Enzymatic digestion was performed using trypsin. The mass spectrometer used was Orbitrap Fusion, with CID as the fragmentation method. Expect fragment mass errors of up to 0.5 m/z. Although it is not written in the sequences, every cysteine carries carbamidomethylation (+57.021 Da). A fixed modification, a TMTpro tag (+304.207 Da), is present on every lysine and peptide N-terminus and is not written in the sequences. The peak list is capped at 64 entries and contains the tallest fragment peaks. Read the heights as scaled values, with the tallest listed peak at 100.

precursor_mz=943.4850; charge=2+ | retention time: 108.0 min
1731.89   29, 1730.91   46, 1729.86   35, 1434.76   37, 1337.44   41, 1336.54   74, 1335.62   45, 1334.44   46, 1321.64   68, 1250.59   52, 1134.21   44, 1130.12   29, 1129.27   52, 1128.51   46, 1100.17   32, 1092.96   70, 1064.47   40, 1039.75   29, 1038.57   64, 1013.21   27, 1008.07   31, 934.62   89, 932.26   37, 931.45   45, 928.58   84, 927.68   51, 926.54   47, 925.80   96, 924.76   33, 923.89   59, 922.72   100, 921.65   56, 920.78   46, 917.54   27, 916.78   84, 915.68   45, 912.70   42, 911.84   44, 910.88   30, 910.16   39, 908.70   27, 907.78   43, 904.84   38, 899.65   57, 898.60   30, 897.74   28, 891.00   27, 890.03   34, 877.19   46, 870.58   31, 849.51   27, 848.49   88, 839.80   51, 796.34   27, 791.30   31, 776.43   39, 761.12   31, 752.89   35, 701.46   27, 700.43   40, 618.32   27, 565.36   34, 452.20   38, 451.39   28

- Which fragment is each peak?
  - 848.49: y(7)
- 1064.47: y(9) +TD
- 1250.59: y(11) +SV
- 1321.64: y(12) +A
- 1434.76: y(13) +I
- 452.20: b(1) +F
- 565.36: b(2) +I
- 1038.57: b(7)
- 618.32: b(3)-H2O
- 934.62: prec-H2O^2
- 849.51: y(7) iso1
- 1039.75: b(7) iso1

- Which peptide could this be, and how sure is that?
  FIASVTDSENTNQR (99%)

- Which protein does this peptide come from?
  Breast cancer type 2 susceptibility protein (BRCA2, P51587), residues 246 to 259.

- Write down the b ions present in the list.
  b1, b2 and b7.

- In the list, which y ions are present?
  y7, y9, y11, y12 and y13.